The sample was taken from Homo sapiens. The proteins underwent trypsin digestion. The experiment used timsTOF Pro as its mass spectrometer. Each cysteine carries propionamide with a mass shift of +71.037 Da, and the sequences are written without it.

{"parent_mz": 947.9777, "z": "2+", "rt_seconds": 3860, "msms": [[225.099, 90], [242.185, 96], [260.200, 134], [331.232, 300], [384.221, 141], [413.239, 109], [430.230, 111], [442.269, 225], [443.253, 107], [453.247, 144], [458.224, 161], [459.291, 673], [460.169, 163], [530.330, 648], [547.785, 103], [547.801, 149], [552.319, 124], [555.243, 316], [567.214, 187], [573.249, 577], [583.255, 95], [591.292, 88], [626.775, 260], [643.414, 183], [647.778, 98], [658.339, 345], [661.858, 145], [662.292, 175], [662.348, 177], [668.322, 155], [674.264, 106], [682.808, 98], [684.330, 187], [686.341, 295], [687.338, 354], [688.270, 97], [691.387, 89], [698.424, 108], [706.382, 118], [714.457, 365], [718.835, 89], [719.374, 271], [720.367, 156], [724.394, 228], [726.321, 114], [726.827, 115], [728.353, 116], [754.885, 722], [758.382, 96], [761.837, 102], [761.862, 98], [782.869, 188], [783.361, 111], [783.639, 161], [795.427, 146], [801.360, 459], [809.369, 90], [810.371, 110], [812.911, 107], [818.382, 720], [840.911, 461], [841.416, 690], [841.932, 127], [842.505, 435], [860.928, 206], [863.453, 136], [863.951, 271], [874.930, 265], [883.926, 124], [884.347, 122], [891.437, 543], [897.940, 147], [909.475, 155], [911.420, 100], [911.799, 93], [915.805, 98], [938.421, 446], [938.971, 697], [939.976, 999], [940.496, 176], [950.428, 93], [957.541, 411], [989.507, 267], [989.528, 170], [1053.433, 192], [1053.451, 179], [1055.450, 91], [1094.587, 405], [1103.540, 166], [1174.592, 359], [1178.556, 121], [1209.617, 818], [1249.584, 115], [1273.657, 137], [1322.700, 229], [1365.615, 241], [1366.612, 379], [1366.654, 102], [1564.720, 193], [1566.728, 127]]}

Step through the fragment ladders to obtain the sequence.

The precursor's neutral mass is 1893.941 Da, given m/z 947.9777 and charge 2+.

Beginning at water plus a proton (19.018), read the y ions from the C-terminus:
y2 260.200: +241.182 = a gap, perhaps K + L/I
y3 331.232: +71.032 = A
y4 459.291: +128.059 = Q
y5 530.330: +71.039 = A
y6 643.414: +113.084 = L/I
y7 714.457: +71.043 = A
y8 842.505: +128.048 = Q
y9 957.541: +115.036 = D
y10 1094.587: +137.046 = H
y11 1209.617: +115.030 = D
y12 1322.700: +113.083 = L/I
The last y ion falls 572.25 short of MH+, which corresponds to a gap that this step does not resolve

Reading from the N-terminal end, the b series starts at a proton (1.007):
b 458.224: +457.217 = a gap that this step does not resolve
b 573.249: +115.025 = D
b 686.341: +113.092 = L/I
b 801.360: +115.019 = D
b 938.421: +137.061 = H
b 1053.451: +115.030 = D
b 1365.615: +312.164 = a gap that this step does not resolve
b 1564.720: +199.105 = a gap, perhaps A + Q
Beyond the last b ion, up to the whole peptide (MH+, less water): 312.22 = a gap consistent with R + R

That gives (457.217 Da)DLDHDQALAQA(241.182 Da); these steps do not settle the rest. Each L may be isoleucine.

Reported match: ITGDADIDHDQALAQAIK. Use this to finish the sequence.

457.217: ITGDA, 457.217 by calculation
241.182: IK, 241.179 by calculation
Calculated mass 1893.943 Da; observed 1893.941 Da.

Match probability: 99%
Labelled peaks:
260.20	y2
331.23	y3
459.29	y4
530.33	y5
643.41	y6
714.46	y7
842.51	y8
957.54	y9
1094.59	y10
547.80	y10(2+)
1209.62	y11
1322.70	y12
661.86	y12(2+)
719.37	y13(2+)
754.89	y14(2+)
840.91	y16(2+)
891.44	y17(2+)
458.22	b5
573.25	b6
686.34	b7
801.36	b8
938.42	b9
1053.45	b10
626.78	b12(2+)
1365.62	b13
718.84	b14(2+)
1564.72	b15
782.87	b15(2+)
818.38	b16(2+)
874.93	b17(2+)
242.19	y2-H2O
442.27	y4-NH3
940.50	y9-NH3
555.24	b6-H2O
668.32	b7-H2O
783.36	b8-H2O
809.37	b16-H2O(2+)
430.23	a5
658.34	a7
938.97	parent-H2O(2+)
384.22	internal QALA
841.42	y16(2+) M+1
1366.61	b13 M+1